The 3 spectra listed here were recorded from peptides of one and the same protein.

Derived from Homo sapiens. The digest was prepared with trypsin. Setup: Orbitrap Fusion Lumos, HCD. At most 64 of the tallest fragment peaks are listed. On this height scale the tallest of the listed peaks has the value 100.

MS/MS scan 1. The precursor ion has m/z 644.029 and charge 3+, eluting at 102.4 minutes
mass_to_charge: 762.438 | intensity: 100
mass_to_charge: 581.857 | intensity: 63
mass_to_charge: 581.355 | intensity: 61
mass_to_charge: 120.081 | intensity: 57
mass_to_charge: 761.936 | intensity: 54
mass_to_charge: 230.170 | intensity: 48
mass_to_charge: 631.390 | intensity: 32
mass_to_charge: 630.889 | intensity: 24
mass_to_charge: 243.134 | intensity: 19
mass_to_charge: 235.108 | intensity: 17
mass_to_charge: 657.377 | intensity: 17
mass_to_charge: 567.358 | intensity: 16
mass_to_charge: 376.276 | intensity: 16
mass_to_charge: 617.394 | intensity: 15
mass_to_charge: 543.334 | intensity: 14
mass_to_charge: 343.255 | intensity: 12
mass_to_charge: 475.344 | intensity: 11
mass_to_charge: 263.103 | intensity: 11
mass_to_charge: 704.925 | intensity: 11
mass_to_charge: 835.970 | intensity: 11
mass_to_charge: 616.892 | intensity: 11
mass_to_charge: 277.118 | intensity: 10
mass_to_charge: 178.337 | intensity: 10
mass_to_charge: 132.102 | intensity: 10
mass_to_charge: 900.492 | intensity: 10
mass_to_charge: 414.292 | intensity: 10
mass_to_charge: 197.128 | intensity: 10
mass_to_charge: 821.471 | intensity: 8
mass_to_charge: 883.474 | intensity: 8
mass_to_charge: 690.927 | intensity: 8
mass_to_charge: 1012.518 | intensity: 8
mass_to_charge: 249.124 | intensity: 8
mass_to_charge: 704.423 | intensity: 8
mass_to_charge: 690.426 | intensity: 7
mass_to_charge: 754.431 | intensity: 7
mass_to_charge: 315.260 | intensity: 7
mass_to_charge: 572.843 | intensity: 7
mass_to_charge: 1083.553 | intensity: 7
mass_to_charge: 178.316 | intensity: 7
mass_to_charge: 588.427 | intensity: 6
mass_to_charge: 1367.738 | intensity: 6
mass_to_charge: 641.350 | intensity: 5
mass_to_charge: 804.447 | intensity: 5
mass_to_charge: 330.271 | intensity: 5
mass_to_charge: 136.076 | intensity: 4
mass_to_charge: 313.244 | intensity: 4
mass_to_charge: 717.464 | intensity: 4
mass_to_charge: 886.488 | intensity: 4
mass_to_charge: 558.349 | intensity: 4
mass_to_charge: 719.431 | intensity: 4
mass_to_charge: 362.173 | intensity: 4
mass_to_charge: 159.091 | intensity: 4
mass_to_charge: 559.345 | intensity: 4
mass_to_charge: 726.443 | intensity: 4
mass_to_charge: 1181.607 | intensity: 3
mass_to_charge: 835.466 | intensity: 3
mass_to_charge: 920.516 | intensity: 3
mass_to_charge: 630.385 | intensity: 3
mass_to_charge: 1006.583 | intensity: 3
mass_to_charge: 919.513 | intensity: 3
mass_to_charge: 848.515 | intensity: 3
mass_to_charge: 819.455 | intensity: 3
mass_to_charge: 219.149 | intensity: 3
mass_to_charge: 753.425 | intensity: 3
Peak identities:
* 132.102 = y1 +L
* 343.255 = b1 +[TMT6plex]-I
* 414.292 = b2 +A
* 543.334 = b3 +E
* 657.377 = b4 +N
* 804.447 = b5 +F
* 581.355 = b6^2+ +K[TMT6plex]
* 630.889 = b7^2+ +V
* 704.423 = b8^2+ +F
* 761.936 = b9^2+ +D
* 835.466 = b10^2+ +F
* 243.134 = y2-18
* 572.843 = b6-17^2+
* 753.425 = b9-17^2+
* 315.260 = a1
* 362.173 = int VFD
* 719.431 = int K[TMT6plex]VFD
* 120.081 = Imm-F
* 230.170 = tag ion
* 581.857 = b6^2+ 13C
* 631.390 = b7^2+ 13C
* 704.925 = b8^2+ 13C
Interpretation: [TMT6plex]-IAENFK[TMT6plex]VFDFEL [99%]

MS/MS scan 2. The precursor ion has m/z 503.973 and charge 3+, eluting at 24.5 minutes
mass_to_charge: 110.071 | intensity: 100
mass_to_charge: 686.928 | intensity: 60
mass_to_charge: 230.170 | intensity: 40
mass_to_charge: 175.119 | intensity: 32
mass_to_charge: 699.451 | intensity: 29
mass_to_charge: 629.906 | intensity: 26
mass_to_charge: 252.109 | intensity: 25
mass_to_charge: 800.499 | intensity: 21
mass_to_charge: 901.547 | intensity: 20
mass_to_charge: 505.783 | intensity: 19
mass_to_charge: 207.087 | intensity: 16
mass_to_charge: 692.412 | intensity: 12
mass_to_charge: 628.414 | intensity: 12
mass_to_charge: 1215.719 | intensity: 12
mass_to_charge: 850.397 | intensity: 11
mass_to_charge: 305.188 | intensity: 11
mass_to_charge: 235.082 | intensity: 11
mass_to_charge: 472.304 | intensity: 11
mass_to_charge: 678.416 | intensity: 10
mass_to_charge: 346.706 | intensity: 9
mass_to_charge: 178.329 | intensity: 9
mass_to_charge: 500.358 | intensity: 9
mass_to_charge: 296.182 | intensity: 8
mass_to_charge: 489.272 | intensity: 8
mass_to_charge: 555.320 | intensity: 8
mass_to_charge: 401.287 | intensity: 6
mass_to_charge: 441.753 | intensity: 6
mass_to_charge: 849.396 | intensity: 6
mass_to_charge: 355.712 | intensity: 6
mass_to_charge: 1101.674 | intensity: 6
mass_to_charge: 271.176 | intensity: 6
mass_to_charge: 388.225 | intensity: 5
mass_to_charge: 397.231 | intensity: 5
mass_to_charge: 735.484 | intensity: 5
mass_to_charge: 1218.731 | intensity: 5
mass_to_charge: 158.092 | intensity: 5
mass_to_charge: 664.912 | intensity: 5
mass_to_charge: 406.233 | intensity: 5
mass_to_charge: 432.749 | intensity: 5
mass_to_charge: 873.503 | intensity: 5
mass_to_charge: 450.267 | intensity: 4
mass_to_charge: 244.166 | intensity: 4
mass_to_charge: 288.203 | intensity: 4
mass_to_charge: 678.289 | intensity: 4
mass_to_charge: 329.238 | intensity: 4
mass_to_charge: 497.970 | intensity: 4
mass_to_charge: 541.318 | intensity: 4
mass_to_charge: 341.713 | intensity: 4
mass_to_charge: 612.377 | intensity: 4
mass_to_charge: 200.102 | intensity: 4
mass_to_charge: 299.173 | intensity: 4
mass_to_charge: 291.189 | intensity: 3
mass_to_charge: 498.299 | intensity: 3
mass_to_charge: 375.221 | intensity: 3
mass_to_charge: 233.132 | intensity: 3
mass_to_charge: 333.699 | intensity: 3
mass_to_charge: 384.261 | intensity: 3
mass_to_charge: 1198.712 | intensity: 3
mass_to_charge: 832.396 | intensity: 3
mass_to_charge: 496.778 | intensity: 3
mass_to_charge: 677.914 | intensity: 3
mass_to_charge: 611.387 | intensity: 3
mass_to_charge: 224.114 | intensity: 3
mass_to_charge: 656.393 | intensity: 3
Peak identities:
* 175.119 = y1 +R
* 288.203 = y2 +I
* 401.287 = y3 +L
* 500.358 = y4 +V
* 628.414 = y5 +Q
* 699.451 = y6 +A
* 800.499 = y7 +T
* 901.547 = y8 +T
* 629.906 = y9^2+ +K[TMT6plex]
* 686.928 = y10^2+ +N
* 252.109 = b2 +HN
* 305.188 = b3^2+ +K[TMT6plex]
* 355.712 = b4^2+ +T
* 406.233 = b5^2+ +T
* 441.753 = b6^2+ +A
* 505.783 = b7^2+ +Q
* 555.320 = b8^2+ +V
* 158.092 = y1-17
* 271.176 = y2-17
* 384.261 = y3-17
* 611.387 = y5-17
* 341.713 = y6-17^2+
* 678.416 = y10-17^2+
* 235.082 = b2-17
* 296.182 = b3-18^2+
* 346.706 = b4-18^2+
* 397.231 = b5-18^2+
* 432.749 = b6-18^2+
* 496.778 = b7-18^2+
* 224.114 = a2
* 497.970 = precursor-18^3+
* 498.299 = precursor-17^3+
* 200.102 = int AQ
* 299.173 = int AQV
* 110.071 = Imm-H
* 230.170 = tag ion
Interpretation: HNK[TMT6plex]TTAQVLIR [99%]

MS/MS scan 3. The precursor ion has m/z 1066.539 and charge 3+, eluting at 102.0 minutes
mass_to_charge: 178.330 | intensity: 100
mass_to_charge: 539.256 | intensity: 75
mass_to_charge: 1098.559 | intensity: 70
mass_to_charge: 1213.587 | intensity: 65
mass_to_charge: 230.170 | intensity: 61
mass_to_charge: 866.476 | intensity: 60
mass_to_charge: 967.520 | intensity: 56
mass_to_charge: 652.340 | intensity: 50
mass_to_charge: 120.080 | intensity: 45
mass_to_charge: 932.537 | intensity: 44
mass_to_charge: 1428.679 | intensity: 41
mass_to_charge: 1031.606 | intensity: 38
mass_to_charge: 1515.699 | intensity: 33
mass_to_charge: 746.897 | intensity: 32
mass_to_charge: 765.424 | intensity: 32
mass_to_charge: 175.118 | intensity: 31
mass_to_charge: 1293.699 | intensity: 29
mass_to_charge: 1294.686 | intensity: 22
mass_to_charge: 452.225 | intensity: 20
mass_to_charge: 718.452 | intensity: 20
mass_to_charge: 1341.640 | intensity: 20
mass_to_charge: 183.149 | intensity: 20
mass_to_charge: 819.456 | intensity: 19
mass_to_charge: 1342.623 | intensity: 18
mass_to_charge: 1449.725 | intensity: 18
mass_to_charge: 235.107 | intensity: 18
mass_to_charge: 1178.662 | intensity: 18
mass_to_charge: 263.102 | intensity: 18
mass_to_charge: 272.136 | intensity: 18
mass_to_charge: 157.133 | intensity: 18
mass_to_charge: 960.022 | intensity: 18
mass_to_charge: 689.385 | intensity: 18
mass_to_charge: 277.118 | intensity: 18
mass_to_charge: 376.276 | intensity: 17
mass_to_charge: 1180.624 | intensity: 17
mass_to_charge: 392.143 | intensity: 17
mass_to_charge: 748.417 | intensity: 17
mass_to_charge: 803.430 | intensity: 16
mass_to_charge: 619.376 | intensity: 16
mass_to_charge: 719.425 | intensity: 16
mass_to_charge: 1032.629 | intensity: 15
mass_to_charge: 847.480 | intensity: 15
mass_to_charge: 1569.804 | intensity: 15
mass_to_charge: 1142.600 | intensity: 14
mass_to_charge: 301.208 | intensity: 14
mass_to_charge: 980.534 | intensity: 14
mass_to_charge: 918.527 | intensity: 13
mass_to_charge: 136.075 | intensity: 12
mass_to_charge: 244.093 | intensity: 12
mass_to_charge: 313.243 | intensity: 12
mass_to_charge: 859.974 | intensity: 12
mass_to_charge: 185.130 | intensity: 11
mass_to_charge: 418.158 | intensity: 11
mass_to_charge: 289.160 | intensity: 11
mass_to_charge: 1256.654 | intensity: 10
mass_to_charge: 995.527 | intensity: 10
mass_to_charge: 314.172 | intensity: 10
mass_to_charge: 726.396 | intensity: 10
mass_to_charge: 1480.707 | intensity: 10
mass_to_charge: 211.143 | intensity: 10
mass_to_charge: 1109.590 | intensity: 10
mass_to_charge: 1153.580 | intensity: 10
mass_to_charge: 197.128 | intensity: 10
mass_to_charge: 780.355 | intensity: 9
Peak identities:
* 175.118 = y1 +R
* 289.160 = y2 +N
* 452.225 = y3 +Y
* 539.256 = y4 +S
* 652.340 = y5 +L
* 765.424 = y6 +L
* 866.476 = y7 +T
* 967.520 = y8 +T
* 1098.559 = y9 +M
* 1213.587 = y10 +D
* 1341.640 = y11 +Q
* 1428.679 = y12 +S
* 1515.699 = y13 +S
* 185.130 = b2 +IA
* 314.172 = b3 +E
* 932.537 = b6 +NFK[TMT6plex]
* 1031.606 = b7 +V
* 1178.662 = b8 +F
* 1293.699 = b9 +D
* 1569.804 = b11 +FE
* 272.136 = y2-17
* 157.133 = a2
* 235.107 = int FD-28
* 244.093 = int EN
* 263.102 = int FD
* 277.118 = int FE
* 392.143 = int DFE
* 418.158 = int SSQD
* 619.376 = int NFK[TMT6plex]
* 719.425 = int K[TMT6plex]VFD
* 748.417 = int ENFK[TMT6plex]
* 120.080 = Imm-F
* 136.075 = Imm-Y
* 230.170 = tag ion
Interpretation: IAENFK[TMT6plex]VFDFELSSQDMTTLLSYNR [99%]

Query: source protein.
Aldo-keto reductase family 1 member B1 (AKR1B1, P15121).

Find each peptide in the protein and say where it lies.
HNKTTAQVLIR (241-251), IAENFKVFDFEL (270-281), IAENFKVFDFELSSQDMTTLLSYNR (270-294).

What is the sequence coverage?
11% of the sequence (36 out of 316 residues).